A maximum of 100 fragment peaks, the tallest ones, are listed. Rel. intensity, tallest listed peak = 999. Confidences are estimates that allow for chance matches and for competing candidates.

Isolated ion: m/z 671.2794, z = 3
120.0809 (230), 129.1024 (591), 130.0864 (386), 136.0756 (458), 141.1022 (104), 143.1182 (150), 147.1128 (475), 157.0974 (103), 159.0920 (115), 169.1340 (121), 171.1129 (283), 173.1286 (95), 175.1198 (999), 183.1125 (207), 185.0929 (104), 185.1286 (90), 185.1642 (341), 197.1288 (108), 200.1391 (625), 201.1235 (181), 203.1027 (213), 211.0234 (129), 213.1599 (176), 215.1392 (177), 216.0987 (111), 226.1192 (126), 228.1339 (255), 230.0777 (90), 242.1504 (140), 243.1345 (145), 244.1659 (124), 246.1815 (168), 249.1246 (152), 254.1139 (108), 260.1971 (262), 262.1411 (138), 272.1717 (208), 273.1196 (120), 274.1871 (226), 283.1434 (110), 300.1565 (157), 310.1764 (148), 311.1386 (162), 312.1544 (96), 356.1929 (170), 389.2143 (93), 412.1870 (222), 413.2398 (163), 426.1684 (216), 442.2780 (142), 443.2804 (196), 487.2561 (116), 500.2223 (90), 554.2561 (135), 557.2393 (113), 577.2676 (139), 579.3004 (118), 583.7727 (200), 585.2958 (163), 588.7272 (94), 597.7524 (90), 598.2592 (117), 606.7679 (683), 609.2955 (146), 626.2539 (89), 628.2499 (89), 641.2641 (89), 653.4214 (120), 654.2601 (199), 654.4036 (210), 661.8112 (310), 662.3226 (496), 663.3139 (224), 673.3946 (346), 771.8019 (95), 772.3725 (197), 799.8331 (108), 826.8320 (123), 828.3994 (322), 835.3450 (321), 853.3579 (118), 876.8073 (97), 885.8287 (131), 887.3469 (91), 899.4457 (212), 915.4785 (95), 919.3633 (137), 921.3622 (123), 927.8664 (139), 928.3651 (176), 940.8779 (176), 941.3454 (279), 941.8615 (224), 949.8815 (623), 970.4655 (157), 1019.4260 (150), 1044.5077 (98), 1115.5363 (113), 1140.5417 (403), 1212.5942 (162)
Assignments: 129.10 is y(1)-H2O, 130.09 is y(1)-NH3, 136.08 is imm(Y), 143.12 is a(2), 147.11 is y(1), 171.11 is b(2), 200.14 is a(3), 228.13 is b(3), 230.08 is int. GGD, 389.21 is y(4), 554.26 is b(7)-H2O, 609.30 is y(6), 772.37 is b(9), 799.83 is y(15) 2+, 826.83 is y(16)-NH3 2+, 835.35 is y(16) 2+, 921.36 is y(18) 2+, 940.88 is y(19)-H2O 2+, 941.35 is y(19)-NH3 2+, 949.88 is y(19) 2+
Possible identities:
- IGGDAGTSLNSNDYGYGGQK with a calcium ion in place of two protons (+37.947 Da); the site is not settled: 40%

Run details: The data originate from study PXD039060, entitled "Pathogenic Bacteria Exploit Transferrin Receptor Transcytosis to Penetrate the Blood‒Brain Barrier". Species of origin: Homo sapiens. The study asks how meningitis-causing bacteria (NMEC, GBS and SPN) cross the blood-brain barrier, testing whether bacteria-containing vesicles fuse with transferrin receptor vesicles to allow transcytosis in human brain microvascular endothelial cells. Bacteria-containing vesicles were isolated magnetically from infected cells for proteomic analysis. Bacteria cross-linked to magnetic beads infected HBMECs (4 h); cells lysed by needle, bacteria-containing vesicles isolated magnetically, boiled in SDS buffer, SDS-PAGE; LC-MS/MS on Q Exactive HF, Proteome Discoverer. Recorded for this sample: strain: HBMEC (human brain microvascular endothelial cells). Digestion was done with trypsin. Spectra were recorded on Q Exactive HF using HCD fragmentation.